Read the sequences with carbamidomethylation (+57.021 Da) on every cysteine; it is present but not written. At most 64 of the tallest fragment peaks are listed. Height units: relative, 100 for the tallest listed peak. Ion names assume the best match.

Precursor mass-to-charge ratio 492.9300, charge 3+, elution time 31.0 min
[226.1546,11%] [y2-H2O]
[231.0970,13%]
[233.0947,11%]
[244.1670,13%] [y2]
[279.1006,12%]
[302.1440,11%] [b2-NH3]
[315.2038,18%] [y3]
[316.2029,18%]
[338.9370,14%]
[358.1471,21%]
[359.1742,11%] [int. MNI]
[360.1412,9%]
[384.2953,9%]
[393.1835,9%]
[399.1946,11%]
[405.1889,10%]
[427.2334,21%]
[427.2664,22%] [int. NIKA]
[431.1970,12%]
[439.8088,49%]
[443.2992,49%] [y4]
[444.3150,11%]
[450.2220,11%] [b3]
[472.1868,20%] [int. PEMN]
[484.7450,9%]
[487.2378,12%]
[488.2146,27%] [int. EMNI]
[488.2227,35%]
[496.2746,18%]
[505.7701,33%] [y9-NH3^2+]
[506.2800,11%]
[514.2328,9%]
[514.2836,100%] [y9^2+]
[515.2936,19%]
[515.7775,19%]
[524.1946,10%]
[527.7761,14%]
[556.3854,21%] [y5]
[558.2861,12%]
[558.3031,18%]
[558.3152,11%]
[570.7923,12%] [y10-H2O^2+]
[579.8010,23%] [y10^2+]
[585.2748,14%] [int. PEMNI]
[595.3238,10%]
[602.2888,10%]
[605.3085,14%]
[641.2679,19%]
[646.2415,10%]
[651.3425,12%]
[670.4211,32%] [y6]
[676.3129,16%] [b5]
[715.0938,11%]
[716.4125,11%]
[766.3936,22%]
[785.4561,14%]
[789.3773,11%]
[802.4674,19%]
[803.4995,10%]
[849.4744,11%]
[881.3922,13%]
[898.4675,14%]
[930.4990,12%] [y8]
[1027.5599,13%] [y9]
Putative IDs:
#1 [+43.0058]-FKMPEMNIKAPK (80%)
#2 FK[+43.0058]MPEMNIKAPK (10%)
#3 something unlisted (10%)
The site of the modification is ambiguous.

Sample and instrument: Sample species: Ovis aries. Proteolytic enzyme: trypsin. Mass spectrometer used: timsTOF Pro.